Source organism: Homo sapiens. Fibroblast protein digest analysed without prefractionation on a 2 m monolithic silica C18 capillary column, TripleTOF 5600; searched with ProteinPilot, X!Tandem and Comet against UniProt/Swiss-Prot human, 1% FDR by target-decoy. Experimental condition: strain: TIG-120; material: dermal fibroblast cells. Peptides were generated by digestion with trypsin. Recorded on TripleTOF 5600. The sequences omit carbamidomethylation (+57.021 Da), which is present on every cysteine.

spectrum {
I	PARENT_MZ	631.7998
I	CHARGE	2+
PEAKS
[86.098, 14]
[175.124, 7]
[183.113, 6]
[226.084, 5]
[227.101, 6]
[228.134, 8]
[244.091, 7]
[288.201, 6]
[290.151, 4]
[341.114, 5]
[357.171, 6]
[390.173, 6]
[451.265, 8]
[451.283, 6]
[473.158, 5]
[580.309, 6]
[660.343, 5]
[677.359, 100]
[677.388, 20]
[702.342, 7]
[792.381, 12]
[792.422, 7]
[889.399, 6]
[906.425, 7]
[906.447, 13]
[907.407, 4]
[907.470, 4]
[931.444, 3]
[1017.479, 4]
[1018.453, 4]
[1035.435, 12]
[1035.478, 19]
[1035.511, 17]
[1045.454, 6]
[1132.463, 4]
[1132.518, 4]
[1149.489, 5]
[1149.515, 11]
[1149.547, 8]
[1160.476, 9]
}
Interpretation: INENDPEYIR (0.99)
Mods: none; Theoretical neutral mass: 1261.5939 Da; Precursor error: -7.0 ppm; Explained intensity: 59%; Bonds covered: 8 of 9; Precursor neutral mass: 1261.585 Da; Residues whose order the peaks leave open: I9-R10
Ion assignments:
86.098: imm. L/I
227.101: internal PE
228.134: b(2)
244.091: internal NE
288.201: y(2)
357.171: b(3)
451.265: y(3)
473.158: internal NEND
580.309: y(4)
660.343: y(5)-17
677.359: y(5)
792.381: y(6)
889.399: y(7)-17
906.425: y(7)
1017.479: y(8)-18
1018.453: y(8)-17
1035.478: y(8)
1149.515: y(9)